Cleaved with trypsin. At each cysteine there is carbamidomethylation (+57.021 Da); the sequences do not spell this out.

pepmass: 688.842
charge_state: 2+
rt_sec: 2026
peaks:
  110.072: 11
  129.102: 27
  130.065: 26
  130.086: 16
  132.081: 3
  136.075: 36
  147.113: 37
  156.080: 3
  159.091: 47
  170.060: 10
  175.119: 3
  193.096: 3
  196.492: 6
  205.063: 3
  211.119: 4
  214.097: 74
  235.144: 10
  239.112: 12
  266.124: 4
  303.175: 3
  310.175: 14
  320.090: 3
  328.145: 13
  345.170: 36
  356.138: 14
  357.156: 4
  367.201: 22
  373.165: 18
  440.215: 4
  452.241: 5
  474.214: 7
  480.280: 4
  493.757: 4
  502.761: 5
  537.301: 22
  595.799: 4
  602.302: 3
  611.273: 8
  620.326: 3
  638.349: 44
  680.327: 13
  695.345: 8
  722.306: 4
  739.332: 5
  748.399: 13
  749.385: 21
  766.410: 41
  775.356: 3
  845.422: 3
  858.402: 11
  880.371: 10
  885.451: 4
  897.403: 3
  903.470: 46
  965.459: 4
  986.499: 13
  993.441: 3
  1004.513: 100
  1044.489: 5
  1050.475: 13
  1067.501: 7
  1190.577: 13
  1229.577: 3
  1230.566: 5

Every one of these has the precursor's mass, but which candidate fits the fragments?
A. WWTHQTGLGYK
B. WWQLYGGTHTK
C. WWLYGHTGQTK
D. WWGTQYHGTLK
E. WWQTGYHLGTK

Answer A: WWTHQTGLGYK.

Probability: 0.99
Peak labels: H immonium 110.07 | y1-H2O+ 129.10 | y1-NH3+ 130.09 | Y immonium 136.08 | y1+ 147.11 | W immonium 159.09 | int TH-CO 211.12 | int TH 239.11 | int HQ 266.12 | y2+ 310.18 | a2+ 345.17 | y3+ 367.20 | b2+ 373.17 | y8++ 452.24 | b3+ 474.21 | y4+ 480.28 | y9-H2O++ 493.76 | y9++ 502.76 | y5+ 537.30 | y10++ 595.80 | b4+ 611.27 | y6+ 638.35 | parent-NH3++ 680.33 | b5-NH3+ 722.31 | b5+ 739.33 | y7-H2O+ 748.40 | y7-NH3+ 749.39 | y7+ 766.41 | b7-NH3+ 880.37 | y8-H2O+ 885.45 | b7+ 897.40 | y8+ 903.47 | y9-H2O+ 986.50 | y9+ 1004.51 | b9-NH3+ 1050.48 | b9+ 1067.50 | y10+ 1190.58 | b10+ 1230.57